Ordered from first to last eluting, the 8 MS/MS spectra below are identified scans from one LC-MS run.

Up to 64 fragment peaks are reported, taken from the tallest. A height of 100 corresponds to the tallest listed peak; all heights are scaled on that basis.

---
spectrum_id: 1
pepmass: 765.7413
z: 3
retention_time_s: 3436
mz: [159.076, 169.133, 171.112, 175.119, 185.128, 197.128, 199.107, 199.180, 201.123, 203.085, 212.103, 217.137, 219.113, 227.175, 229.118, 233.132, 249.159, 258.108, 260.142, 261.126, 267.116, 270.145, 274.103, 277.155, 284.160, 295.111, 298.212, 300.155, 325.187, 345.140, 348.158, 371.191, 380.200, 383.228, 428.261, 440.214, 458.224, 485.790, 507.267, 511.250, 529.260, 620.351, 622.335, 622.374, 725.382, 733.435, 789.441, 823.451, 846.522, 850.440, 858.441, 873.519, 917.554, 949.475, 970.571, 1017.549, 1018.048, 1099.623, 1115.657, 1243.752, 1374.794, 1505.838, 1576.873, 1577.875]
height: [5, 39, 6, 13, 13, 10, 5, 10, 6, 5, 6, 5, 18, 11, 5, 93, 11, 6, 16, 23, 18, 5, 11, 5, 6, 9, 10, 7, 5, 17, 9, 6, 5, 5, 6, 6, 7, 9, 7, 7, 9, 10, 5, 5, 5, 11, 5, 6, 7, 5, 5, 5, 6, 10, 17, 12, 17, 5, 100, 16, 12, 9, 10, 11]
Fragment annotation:
1115.66	y10
233.13	a2
261.13	b2
219.11	int FA
1018.05	y19^2 M+1
345.14	int SADA
260.14	int MK
1243.75	y11
175.12	y1
185.13	int AI
1374.79	y12
1017.55	y19^2
227.18	int II
1577.88	y14 M+1
274.10	int SAD
733.44	y6
298.21	int AII
197.13	b2-64
620.35	y5
199.18	int II-28
1576.87	y14
348.16	b3
1505.84	y13
300.16	int DAI
846.52	y7
507.27	y4
371.19	int ADAI
917.55	y8
201.12	int IS
284.16	b3-64
258.11	int ADA
171.11	int PT-28
383.23	int PTAI
159.08	int SA
270.15	int PTA
199.11	int PT
622.37	y11^2
725.38	b8-64
203.09	int AM
Call: M[Oxidation]ISADAIAMMKPTAIILNFAR at M+1
Conf.: 0.99
Explained intensity: 72%
Residues whose order the peaks leave open: M1-I2, A4-I7, P12-T13, N18-A20

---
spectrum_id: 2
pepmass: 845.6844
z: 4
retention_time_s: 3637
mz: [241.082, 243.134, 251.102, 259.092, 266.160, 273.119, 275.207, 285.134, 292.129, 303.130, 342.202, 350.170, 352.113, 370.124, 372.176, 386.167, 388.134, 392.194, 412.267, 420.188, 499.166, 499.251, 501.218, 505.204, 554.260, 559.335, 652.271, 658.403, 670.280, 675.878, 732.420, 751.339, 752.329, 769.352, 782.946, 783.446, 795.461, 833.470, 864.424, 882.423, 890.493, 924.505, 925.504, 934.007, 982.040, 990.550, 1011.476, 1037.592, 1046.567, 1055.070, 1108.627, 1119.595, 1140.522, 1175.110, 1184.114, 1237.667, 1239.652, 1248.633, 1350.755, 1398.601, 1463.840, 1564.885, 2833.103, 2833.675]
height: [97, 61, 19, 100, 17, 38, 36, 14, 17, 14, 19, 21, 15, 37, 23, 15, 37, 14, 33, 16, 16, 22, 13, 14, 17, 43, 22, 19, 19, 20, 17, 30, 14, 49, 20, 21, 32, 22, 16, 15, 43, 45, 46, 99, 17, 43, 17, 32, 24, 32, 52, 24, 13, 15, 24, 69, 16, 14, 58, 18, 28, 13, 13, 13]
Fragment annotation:
259.09	int EE
934.01	y16^2
241.08	int EE-18
1237.67	y10
243.13	int LE
1350.76	y11
1108.63	y9
769.35	b7
925.50	y7 M+1
924.51	y7
559.34	y4
890.49	y15^2
990.55	y17^2
273.12	b3
388.13	int EEE
370.12	int EEE-18
275.21	y2
412.27	y3
1037.59	y8
1055.07	y18^2
795.46	y6
751.34	b7-18
1463.84	y12
1119.60	y19^2
1046.57	y18-17^2
1184.11	y20^2
372.18	int LEE
833.47	y14^2
652.27	b6-18
783.45	y13^2 M+1
350.17	int SYV
675.88	y11^2
782.95	y13^2
251.10	int SY
658.40	y5
342.20	int VLE
670.28	b6
1398.60	b12
292.13	int GFS
982.04	y17-17^2
732.42	y12^2
1011.48	b9
266.16	int HK
420.19	b4
864.42	b8-18
1175.11	y20-18^2
285.13	int FH
1248.63	y21^2
392.19	a4
303.13	int SNT
752.33	b7-17
1140.52	b10
1564.89	y13
501.22	int LEEE
Call: SQGFSYVLEEEELSNTTLLEAIEHVFHKK at M+2
Conf.: 0.99
Explained intensity: 92%
Residues whose order the peaks leave open: S1-G3, S5-Y6

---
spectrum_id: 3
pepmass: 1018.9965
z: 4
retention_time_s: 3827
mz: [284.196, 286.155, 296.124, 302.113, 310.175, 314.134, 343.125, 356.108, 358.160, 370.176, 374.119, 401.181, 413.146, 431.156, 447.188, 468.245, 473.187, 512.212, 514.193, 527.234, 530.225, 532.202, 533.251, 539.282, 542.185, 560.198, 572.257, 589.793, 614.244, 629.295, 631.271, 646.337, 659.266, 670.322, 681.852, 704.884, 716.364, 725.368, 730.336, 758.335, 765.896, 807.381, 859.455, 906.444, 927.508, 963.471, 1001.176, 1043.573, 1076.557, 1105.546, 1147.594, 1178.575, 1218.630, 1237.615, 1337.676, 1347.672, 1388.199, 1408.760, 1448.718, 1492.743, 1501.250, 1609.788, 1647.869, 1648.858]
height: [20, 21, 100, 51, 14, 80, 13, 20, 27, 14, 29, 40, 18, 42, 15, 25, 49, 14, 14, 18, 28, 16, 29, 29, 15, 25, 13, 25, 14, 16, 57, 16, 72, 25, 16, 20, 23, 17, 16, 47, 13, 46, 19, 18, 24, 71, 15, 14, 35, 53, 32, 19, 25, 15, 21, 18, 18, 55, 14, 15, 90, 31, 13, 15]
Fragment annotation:
296.12	int PSE-18
1501.25	y27^2
314.13	int PSE
659.27	b5
963.47	y9
631.27	a5
1105.55	y30^3
302.11	int DW
473.19	b4
758.34	b6
807.38	y7
431.16	int EDW
401.18	int DWV
1076.56	y10
1147.59	y11
374.12	int EED
539.28	y5
530.23	int EDWV
358.16	b3
670.32	y6
1218.63	y12
560.20	int EEDW
468.25	y4
1337.68	y24^2
286.16	int WV
356.11	int EED-18
1347.67	y13
413.15	int EDW-18
906.44	y8
1388.20	y25^2
730.34	a6
1237.62	y22^2
1492.74	y27-17^2
1001.18	y27^3
310.18	y2
1448.72	y14
Call: VEEDWVPSEPETSLYIRPFMFATEAALGVHMASAYK at M+1
Conf.: 0.99
Explained intensity: 71%
Residues whose order the peaks leave open: V1-E3, P7-E9, P10-E11, S13-L14, Y15-A22, S33-A34, Y35-K36

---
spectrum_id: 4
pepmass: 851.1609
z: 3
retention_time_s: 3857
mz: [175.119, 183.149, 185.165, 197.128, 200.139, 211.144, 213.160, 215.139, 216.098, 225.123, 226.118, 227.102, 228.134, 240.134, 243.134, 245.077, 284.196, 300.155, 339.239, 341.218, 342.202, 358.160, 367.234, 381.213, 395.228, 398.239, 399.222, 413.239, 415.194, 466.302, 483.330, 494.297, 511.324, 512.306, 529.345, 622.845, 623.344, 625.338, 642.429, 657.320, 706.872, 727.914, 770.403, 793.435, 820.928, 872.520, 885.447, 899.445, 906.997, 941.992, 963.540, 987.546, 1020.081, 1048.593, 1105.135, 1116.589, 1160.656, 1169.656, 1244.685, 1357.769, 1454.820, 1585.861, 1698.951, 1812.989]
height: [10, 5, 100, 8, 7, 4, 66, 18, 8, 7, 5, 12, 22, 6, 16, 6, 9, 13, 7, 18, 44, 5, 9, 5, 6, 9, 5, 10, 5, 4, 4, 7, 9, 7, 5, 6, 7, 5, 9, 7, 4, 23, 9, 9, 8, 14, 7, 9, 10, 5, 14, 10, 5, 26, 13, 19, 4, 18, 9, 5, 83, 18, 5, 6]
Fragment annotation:
185.17	a2
1454.82	y12
213.16	b2
342.20	b3
1048.59	y18^2
727.91	y12^2
228.13	int LN
1116.59	y9
1585.86	y13
341.22	int ILN
215.14	int IE-28
1169.66	y20^2
243.13	int IE
963.54	y16^2
872.52	y7
1105.14	y19^2
300.16	int EIG
413.24	int IEIG
175.12	y1
987.55	y8
907.00	y15^2
642.43	y5
793.44	y13^2
284.20	int IGI
398.24	int GILN
1244.69	y10
623.34	y10^2 M+1
494.30	b5-18
512.31	b5
339.24	int PLK
200.14	int LN-28
225.12	int IE-18
622.85	y10^2
1812.99	y15
245.08	int ED
183.15	int PL-28
529.35	y4
1357.77	y11
1698.95	y14
1020.08	y17^2
1160.66	y20-18^2
211.14	int PL
Call: VIEIGILNLMPLKEDTELQLLR at M+1
Conf.: 0.99
Explained intensity: 83%
Residues whose order the peaks leave open: V1-I2, T16-E17, Q19-L21

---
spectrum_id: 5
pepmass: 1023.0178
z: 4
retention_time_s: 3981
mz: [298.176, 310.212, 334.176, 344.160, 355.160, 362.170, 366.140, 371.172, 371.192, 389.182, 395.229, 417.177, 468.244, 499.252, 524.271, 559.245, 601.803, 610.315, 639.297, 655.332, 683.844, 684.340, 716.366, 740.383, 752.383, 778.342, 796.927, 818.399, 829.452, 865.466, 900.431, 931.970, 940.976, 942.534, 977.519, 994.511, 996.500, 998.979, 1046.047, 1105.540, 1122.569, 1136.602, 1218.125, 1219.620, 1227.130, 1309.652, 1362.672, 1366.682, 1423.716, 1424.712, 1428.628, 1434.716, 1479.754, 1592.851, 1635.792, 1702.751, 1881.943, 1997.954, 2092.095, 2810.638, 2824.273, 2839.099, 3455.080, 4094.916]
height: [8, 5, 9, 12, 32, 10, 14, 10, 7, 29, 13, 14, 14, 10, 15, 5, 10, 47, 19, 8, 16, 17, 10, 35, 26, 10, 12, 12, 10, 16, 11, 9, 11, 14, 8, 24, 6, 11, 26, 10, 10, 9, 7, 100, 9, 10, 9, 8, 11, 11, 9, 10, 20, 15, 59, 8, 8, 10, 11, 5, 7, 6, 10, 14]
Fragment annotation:
1219.62	y10
1635.79	y14
610.32	y10^2
740.38	b14^2
355.16	int PQE
1046.05	b20^2
752.38	y6
994.51	y8
1479.75	b14
639.30	y5
684.34	b13^2 M+1
683.84	b13^2
865.47	y7
524.27	y4
1592.85	b15
468.24	int PQEI
417.18	int PDGF
395.23	y3
344.16	int PTY-18
818.40	y14^2
796.93	b15^2
1424.71	y12 M+1
998.98	y17^2
940.98	b18^2
1423.72	y12
1434.72	b27^2
1105.54	y9-17
1122.57	y9
362.17	int PTY
1309.65	b12
601.80	y10-17^2
931.97	b18-18^2
655.33	b12^2
1366.68	b13
298.18	int SPL
371.19	int QEI
1218.13	b23-17^2
996.50	b9
Call: GKDTTIGHWEIAGIISNSPLPTYPDGFPQEILDEFTK at M+2
Conf.: 0.90
Explained intensity: 73%
Residues whose order the peaks leave open: G1-W9, E10-A12, S16-S18, P19-L20, P21-Y23, P24-D25, G26-F27, F35-K37

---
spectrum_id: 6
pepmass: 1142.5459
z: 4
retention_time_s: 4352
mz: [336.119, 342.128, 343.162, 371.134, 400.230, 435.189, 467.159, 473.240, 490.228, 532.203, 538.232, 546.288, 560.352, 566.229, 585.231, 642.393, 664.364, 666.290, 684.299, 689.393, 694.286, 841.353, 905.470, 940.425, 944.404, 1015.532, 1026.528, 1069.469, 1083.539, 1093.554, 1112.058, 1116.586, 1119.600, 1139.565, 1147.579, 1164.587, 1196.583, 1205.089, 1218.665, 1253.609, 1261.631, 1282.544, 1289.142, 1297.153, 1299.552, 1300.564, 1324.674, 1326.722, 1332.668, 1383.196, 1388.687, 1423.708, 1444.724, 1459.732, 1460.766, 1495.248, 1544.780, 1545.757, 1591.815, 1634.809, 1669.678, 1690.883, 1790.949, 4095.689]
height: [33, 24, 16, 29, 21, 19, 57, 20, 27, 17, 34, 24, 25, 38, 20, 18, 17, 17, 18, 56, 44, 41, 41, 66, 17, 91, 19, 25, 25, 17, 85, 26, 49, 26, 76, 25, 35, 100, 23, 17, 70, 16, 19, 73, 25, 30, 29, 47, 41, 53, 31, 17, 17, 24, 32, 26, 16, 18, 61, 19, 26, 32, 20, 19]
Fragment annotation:
1205.09	y21^2
1112.06	y19^2
1147.58	y20^2
1297.15	y23^2
1261.63	y22^2
940.43	b8
1591.82	y13
467.16	b4
689.39	y5
1383.20	y25^2
1119.60	y9
694.29	b6
905.47	y7
1332.67	y24^2
841.35	b7
566.23	b5
1196.58	y21-17^2
538.23	a5
336.12	int GYD
1690.88	y14
1460.77	y12
1300.56	b11 M+1
490.23	int DVQF
1669.68	b14-18
1299.55	b11
1083.54	y18^2
1069.47	b9
560.35	y4
1218.67	y10
1026.53	y17^2
435.19	int GYDV
532.20	int TEWD
666.29	a6
1282.54	b11-17
343.16	int DVQ
Call: MGYDVQFVETEWDSITAALDAGNFDVVMNQVTITDERKEK at M+2
Conf.: 0.99
Explained intensity: 67%
Residues whose order the peaks leave open: M1-D4, T10-E11, W12-I15, F24-V26, N29-Q30, T32-I33, T34-D35, R37-K40

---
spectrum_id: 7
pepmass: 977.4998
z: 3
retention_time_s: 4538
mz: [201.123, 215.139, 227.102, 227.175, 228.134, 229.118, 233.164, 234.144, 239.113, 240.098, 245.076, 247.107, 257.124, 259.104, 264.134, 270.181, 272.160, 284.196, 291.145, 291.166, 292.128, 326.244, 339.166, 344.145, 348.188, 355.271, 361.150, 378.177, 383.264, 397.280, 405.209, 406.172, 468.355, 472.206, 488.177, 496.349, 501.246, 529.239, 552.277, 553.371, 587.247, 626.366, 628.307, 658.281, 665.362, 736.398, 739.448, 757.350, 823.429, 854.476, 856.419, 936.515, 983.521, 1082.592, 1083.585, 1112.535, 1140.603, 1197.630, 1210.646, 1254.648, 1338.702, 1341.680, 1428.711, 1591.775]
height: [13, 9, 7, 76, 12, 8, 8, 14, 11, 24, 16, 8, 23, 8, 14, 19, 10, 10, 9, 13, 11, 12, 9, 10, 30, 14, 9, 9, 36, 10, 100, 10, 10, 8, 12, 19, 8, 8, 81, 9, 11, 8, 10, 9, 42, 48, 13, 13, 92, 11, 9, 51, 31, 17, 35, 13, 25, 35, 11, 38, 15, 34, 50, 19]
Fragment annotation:
405.21	y5
823.43	y9
552.28	y6
227.18	b2
936.52	y10
1428.71	y16
736.40	y8
665.36	y7
1254.65	y14
383.26	b4
1083.59	y11
1197.63	y13
1341.68	y15
983.52	b9
348.19	y4
1140.60	y12
257.12	int QQ
496.35	b5
270.18	int IVG
1591.78	y17
1082.59	b10
245.08	int DE
1338.70	b12
234.14	y2
355.27	a4
264.13	int QY-28
739.45	b7
201.12	int LS
291.17	y3
326.24	b3
488.18	int GWDE
228.13	int VQ
854.48	b8
1210.65	b11
292.13	int QY
344.15	int DEV
468.36	a5
272.16	int LSA
553.37	b6
229.12	int EV
472.21	int DEVQ
259.10	int SGGG
Call: IIVGLGWDEVQQYSSGGGFLSALFGGGSK at M+1
Conf.: 0.99
Explained intensity: 84%
Residues whose order the peaks leave open: S28-K29

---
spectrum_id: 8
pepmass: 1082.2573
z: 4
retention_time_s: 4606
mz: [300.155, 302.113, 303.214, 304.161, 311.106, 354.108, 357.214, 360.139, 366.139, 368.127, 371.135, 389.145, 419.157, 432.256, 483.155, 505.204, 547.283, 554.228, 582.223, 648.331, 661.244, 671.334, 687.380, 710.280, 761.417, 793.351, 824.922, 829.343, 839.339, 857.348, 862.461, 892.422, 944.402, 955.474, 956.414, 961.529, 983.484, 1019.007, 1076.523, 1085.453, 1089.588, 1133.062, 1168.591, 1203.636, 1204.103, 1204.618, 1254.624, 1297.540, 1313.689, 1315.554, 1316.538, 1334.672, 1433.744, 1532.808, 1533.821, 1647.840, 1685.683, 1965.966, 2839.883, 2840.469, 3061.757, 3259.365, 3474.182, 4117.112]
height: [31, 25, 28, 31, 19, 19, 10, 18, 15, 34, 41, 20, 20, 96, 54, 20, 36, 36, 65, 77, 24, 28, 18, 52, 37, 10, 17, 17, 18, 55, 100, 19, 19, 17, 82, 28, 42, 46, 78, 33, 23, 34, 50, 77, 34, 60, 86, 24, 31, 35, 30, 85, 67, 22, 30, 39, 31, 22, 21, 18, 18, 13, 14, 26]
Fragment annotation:
862.46	y7
432.26	y3
1254.62	y23^2
1334.67	y11
956.41	b8
1076.52	y19^2
1203.64	y10
648.33	y5
1433.74	y12
582.22	b5
857.35	b7
483.16	b4
710.28	b6
1168.59	y21^2
1019.01	y18^2
983.48	y17^2
371.14	int WDS-18
1647.84	y14
761.42	y6
554.23	a5
547.28	y4
1315.55	b11
368.13	b3
1204.10	y22^2
1133.06	y20^2
1085.45	b9
300.16	int ALD
1685.68	b14-18
1533.82	y13 M+1
303.21	y2
961.53	y8
302.11	int WD
1297.54	b11-18
1089.59	y9
1532.81	y13
1965.97	y17
389.15	int WDS
419.16	b4-64
892.42	b8-64
839.34	b7-18
360.14	int ETE
357.21	int ITAA
793.35	b7-64
Call: M[Oxidation]GYDVQFVETEWDSITAALDAGNFDVVMNQVTITDERK at M+2
Conf.: 0.99
Explained intensity: 80%
Residues whose order the peaks leave open: M1-Y3, T10-E11, W12-I15, G22-F24, R37-K38

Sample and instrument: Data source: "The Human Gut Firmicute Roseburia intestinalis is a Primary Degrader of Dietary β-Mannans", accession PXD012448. Biological source: Roseburia intestinalis L1-82. The study asks how the gut Firmicute Roseburia intestinalis degrades dietary β-mannans. Cultures grown on YCFA with glucose or acetylated galactoglucomannan (AcGGM) as sole carbon source were compared by label-free proteomics of gel-fractionated proteins. Experimental condition: strain: L1-82; genome: PRJNA30005; medium: YCFA with 0.5% glucose; time: mid-exponential phase. Proteins were cut into peptides with trypsin. The measurements used Q Exactive as the mass spectrometer and HCD for fragmentation.